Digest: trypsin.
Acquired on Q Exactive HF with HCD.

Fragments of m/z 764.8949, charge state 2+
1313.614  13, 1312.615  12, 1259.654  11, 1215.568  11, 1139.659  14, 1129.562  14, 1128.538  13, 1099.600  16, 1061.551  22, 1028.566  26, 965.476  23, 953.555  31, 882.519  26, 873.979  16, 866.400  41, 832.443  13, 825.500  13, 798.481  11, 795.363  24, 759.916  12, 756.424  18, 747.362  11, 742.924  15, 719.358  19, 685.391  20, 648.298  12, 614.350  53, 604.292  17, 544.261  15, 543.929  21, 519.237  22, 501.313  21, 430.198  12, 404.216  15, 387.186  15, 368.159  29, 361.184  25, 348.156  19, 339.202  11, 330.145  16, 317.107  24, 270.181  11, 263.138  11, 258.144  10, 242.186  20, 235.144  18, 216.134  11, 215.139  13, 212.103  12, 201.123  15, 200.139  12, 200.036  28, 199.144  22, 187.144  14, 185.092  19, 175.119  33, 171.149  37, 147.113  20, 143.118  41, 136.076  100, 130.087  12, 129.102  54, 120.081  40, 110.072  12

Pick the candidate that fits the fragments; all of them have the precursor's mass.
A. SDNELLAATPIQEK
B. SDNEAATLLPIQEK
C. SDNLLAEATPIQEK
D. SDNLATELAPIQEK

Answer D: SDNLATELAPIQEK.

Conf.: high
Assignments: y1-H2O = 129.102, y1-NH3 = 130.087, y1 = 147.113, y2-H2O = 258.144, b3 = 317.107, y3-NH3 = 387.186, y3 = 404.216, b4 = 430.198, y5 = 614.350, y6 = 685.391, y7 = 798.481, y9 = 1028.566, y10 = 1099.600